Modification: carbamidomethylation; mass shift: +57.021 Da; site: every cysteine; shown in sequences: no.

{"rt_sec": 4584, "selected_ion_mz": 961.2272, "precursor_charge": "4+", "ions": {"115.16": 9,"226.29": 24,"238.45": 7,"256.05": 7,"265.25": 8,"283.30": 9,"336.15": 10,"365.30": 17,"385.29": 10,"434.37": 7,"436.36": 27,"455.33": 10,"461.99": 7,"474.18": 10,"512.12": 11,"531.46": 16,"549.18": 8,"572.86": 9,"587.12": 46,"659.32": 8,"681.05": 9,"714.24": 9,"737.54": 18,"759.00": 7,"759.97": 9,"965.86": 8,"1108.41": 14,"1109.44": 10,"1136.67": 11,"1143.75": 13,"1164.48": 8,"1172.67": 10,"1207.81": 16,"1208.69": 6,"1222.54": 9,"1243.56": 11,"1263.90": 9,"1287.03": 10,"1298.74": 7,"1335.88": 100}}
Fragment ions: b3 = 365.30; y4 = 434.37; b4 = 436.36; b9^2+ = 474.18; b11^2+ = 587.12; y14^2+ = 759.97; y26^3+ = 965.86; y19^2+ = 1108.41; y31^3+ = 1136.67; y20^2+ = 1143.75; b11 = 1172.67; y22^2+ = 1243.56; y23^2+ = 1287.03; y24^2+ = 1335.88
Rank 1: VQHAPPEMGPQPSAEASWQ(deam)FFMSDKPLNLSVSLSK [40%]; else VQHAPPEMGPQPSAEASWQFFMSDKPLN(deam)LSVSLSK [25%]; else VQHAPPEMGPQPSAEASWQFFMSDKPLNLSVSLSK via the M+1 peak [20%]

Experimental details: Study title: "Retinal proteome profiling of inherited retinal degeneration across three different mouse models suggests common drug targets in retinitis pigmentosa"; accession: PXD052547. Taxon: Mus musculus. Experimental condition: material: retina; genotype: RhoP23H/WT heterozygous; health: retinitis pigmentosa model (autosomal dominant). The digesting enzyme was trypsin. Setup: Orbitrap Fusion Lumos, HCD. Fragment masses are of low resolution, good to about 0.5 m/z.